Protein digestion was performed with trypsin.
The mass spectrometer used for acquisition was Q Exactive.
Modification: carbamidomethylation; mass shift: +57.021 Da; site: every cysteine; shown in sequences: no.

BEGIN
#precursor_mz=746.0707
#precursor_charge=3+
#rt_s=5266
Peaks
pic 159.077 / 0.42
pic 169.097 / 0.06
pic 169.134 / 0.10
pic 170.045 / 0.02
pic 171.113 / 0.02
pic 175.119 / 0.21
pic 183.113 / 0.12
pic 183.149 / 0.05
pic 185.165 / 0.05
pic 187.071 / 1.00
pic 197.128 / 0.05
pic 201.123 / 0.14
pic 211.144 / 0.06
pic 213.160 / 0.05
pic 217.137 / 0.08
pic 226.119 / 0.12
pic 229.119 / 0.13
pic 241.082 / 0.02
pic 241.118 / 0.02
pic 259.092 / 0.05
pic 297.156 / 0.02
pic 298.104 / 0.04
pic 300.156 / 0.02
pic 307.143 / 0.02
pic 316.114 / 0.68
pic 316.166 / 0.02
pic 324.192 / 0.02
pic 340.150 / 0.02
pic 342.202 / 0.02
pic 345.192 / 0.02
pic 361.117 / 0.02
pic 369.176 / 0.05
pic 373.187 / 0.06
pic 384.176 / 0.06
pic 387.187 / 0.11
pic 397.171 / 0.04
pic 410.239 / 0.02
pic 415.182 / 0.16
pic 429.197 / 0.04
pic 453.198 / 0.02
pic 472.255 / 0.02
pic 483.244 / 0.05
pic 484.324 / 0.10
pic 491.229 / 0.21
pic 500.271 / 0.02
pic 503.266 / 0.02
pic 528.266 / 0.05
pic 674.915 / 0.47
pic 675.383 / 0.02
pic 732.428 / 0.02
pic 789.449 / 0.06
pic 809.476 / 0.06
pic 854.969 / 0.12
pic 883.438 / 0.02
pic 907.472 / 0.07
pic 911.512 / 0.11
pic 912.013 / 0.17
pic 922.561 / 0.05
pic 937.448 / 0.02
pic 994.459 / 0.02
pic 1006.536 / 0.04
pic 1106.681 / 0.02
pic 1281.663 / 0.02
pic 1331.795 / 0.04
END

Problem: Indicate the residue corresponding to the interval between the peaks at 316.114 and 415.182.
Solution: The match is valine (V): gap 99.068, residue mass 99.068.

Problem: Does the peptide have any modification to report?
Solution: No, none to report.

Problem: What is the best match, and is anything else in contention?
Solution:
1. GEEVLMNDPQAIIWRPVLR [99%]

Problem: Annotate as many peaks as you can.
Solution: b2 at 187.07, b3 at 316.11, y11^2 at 674.92, a2 at 159.08, y1 at 175.12, y15^2+i at 912.01, b4 at 415.18, int EV-CO at 201.12, int EV at 229.12, y14^2 at 854.97, int PQ at 226.12, y15^2 at 911.51, a4 at 387.19, int PV-CO at 169.13, y4 at 484.32, y13^2 at 789.45, y6-NH3 at 809.48, int EE at 259.09, int VL-CO at 185.17, b5 at 528.27, y7-NH3 at 922.56, int VL at 213.16, int PV at 197.13, b4-H2O at 397.17, b3-H2O at 298.10, y11-NH3 at 1331.80, a5 at 500.27, y9-NH3 at 1106.68, int EVL-H2O at 324.19, int EE-H2O at 241.08, int PQAI at 410.24, int PQA at 297.16, int MND at 361.12, int EVL at 342.20, y12^2 at 732.43

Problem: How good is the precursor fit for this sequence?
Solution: Calculated m/z 746.0684 implies an error of +3.1 ppm.

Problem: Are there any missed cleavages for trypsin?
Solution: Zero missed sites.